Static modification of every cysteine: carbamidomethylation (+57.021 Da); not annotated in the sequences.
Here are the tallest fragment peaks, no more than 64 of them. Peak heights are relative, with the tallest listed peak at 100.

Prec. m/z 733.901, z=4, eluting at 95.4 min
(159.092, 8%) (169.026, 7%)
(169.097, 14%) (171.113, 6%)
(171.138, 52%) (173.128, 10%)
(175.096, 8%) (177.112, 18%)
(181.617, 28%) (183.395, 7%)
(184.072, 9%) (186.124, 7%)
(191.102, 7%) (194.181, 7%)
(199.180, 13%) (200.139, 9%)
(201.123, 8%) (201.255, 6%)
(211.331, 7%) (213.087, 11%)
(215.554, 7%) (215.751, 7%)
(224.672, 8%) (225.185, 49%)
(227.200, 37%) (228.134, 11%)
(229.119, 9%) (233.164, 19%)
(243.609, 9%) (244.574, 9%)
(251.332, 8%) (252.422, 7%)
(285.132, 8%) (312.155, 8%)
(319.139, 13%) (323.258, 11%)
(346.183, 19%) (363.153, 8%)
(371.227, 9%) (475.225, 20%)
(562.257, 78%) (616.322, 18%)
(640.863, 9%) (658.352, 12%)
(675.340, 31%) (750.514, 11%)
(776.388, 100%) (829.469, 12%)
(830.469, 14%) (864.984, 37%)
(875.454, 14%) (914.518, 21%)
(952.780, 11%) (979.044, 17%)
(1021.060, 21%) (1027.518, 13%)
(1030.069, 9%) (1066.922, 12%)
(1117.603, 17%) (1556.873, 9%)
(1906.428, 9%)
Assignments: 346.183 [y3] | 475.225 [y4] | 562.257 [y5] | 675.340 [y6] | 776.388 [y7] | 875.454 [y8] | 1117.603 [b10] | 829.469 [b15++] | 864.984 [b16++] | 914.518 [b17++] | 979.044 [b18++] | 1021.060 [b19-NH3++] | 233.164 [a2] | 171.113 [int(IG)] | 173.128 [int(TV-CO)] | 186.124 [int(GK)] | 201.123 [int(TV)] | 229.119 [int(DL)] | 159.092 [imm W]
Top candidate: FIGKWSDLAVKIALDAVETVTLSENGR
ID confidence: fairly confident
Modified residues: none
Theoretical neutral mass: 2931.5706 Da
Cleavages seen: 11 of 26
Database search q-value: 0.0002
Protein match: T-complex protein 1 subunit gamma (CCT3, P48605)
Protein positions: 166-192
Observed mass: 2931.575 Da

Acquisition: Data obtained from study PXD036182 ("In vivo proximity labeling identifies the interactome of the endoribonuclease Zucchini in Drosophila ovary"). Source organism: Drosophila melanogaster. Recorded for this sample: material: ovary; extract: streptavidin-enriched biotinylated peptides. The proteins were cleaved with trypsin. Mass spectrometer: Orbitrap Eclipse. Fragmentation method: HCD.